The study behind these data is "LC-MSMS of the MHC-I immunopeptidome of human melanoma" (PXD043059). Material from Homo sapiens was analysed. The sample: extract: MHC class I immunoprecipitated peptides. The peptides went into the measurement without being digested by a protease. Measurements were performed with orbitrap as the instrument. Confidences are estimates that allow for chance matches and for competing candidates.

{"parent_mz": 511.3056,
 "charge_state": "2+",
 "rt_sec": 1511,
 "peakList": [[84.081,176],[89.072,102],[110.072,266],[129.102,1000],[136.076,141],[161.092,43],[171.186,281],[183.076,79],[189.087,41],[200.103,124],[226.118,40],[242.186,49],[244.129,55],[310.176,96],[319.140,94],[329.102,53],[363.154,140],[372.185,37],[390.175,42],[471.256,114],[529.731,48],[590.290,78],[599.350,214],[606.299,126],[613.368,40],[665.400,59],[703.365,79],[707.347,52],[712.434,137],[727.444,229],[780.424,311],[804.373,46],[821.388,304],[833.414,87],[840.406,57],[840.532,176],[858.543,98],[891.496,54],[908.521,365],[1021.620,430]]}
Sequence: IKDKQVKY
Estimated confidence: 99%
Formula: C47H80N12O13 | Bonds covered: 6 of 7 | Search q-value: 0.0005 | Organism: Homo sapiens | Neutral mass: 1020.597 Da
Peak labels: 310.18 [y2]; 665.40 [y5]; 780.42 [y6]; 908.52 [y7]; 242.19 [b2]; 613.37 [b5]; 712.43 [b6]; 840.53 [b7]; 891.50 [y7-17]; 471.26 [internal DKQV]; 84.08 [immonium K-17]; 136.08 [immonium Y]